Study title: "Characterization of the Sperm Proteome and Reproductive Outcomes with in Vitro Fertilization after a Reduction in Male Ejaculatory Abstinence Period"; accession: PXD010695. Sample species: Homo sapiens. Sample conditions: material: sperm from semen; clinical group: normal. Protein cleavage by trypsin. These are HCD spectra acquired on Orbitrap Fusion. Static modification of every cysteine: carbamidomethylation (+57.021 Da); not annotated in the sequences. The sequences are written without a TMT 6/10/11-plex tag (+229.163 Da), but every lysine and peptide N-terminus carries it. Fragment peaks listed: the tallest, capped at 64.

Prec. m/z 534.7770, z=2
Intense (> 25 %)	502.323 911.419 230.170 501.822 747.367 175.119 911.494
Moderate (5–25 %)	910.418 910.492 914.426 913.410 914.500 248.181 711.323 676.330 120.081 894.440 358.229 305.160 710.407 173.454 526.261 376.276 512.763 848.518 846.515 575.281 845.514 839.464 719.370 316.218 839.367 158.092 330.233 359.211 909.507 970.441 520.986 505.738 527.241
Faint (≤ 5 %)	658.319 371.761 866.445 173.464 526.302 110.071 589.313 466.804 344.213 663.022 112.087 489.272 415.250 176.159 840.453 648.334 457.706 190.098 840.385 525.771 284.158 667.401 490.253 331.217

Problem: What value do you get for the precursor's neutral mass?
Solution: The value is 1067.539 Da, the product of (m/z − 1.00728) and 2.

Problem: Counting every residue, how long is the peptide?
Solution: Its length is 7 residues.

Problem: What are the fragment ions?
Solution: 112.087 = immonium R-NH3 | 120.081 = immonium F | 158.092 = y1-NH3 | 175.119 = y1 | 230.170 = whole tag | 305.160 = y2-NH3 | 330.233 = a1 | 358.229 = b1 | 415.250 = b2 | 525.771 = precursor-H2O^2+ | 526.261 = precursor-NH3^2+ | 575.281 = b3 | 648.334 = a4 | 658.319 = b4-H2O | 676.330 = b4 | 711.323 = y6 | 719.370 = a5 | 747.367 = b5 | 866.445 = a6 | 894.440 = b6

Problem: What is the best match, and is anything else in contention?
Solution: QGCTAFR 0.99